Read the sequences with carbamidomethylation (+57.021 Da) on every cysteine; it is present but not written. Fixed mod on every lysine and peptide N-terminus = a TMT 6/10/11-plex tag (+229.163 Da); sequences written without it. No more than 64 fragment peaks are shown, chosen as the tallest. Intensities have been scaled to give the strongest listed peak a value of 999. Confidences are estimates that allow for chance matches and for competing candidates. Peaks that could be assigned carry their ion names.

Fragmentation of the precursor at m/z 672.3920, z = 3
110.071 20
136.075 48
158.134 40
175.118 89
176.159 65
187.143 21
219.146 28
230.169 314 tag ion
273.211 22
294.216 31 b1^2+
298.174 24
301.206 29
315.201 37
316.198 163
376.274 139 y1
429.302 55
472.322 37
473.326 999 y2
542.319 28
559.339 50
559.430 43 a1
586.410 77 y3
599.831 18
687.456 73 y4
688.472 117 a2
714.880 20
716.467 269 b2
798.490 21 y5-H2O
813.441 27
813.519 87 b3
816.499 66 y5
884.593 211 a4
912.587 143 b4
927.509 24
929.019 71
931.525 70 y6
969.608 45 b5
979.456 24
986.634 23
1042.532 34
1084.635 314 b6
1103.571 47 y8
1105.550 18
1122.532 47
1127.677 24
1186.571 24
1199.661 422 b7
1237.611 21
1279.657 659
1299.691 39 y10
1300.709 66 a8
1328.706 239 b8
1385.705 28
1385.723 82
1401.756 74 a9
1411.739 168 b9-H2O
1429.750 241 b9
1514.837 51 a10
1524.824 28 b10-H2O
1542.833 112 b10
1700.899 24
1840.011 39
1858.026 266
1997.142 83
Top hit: KEPVGDDETLPK
Assignment confidence: 0.99
Modifications: only the fixed ones; Calculated mass: 2014.1555 Da; Precursor error: -0.7 ppm; Explained intensity: 66%; Backbone bonds with an ion: 11 of 11; Organism: Nematostella vectensis; Order taken from the database: none

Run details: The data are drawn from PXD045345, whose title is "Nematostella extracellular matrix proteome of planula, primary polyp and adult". Sample organism: Nematostella vectensis. The sample: material: decellularized mesoglea (extracellular matrix). The peptides result from digestion with trypsin. Run on Q Exactive.